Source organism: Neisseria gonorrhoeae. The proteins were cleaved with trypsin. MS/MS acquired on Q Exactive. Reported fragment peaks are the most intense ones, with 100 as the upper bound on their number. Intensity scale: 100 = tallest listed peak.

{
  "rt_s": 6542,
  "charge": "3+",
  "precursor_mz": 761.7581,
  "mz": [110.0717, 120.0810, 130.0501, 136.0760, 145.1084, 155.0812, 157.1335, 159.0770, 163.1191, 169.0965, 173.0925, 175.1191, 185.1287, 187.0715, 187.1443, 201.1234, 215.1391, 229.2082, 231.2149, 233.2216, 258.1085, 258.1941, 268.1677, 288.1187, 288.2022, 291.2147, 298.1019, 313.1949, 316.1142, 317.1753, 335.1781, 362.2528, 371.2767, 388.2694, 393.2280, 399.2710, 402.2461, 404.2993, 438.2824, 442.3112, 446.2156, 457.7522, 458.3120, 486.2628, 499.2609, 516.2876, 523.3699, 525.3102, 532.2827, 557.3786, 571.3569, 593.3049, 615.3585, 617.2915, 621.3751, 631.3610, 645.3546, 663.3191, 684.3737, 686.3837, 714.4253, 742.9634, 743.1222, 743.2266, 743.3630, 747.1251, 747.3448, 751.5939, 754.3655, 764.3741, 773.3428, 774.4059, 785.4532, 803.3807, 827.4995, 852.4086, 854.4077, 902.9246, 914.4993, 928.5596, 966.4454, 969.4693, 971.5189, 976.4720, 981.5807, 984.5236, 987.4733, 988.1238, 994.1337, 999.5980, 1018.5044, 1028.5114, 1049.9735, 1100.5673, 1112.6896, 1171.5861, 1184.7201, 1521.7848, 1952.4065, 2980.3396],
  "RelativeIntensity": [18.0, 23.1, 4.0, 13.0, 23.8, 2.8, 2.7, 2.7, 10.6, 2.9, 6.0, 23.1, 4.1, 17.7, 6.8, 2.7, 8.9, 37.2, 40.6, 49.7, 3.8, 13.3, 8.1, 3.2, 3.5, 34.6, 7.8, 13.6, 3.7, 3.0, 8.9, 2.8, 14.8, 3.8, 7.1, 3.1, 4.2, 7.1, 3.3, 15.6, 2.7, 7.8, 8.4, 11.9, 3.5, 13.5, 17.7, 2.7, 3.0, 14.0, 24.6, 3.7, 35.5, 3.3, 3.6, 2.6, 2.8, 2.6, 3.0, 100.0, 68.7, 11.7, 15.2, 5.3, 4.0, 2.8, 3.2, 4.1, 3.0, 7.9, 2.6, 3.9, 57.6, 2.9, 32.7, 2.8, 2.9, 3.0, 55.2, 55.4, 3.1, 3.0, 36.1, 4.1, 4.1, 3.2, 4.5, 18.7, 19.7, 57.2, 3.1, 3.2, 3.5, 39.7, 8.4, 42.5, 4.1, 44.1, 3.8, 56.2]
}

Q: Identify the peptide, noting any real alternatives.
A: (+144.10)-IIAEDVEGEALATLVVNNIR
Match probability: 0.99

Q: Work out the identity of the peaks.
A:
b5	686.3837
y6	714.4253
b6	785.4532
y9	999.5980
y8	928.5596
b7	914.4993
b10	1171.5861
b9	1100.5673
b8	971.5189
y5	615.3585
y7	827.4995
b4	571.3569
whole tag	145.1084
y1	175.1191
int EG	187.0715
b3	442.3112
b2	371.2767
y4	516.2876
b1	258.1941
int TL	215.1391
y10	1112.6896
int AED-H2O	298.1019
int TL-CO	187.1443
int AT	173.0925
y3	402.2461
y9-H2O	981.5807
int IA	185.1287
int GEA	258.1085
int AED	316.1142
y4-NH3	499.2609
y2	288.2022
int AT-H2O	155.0812
int IA-CO	157.1335
int EG-CO	159.0770

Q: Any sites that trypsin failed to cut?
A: Count: 0.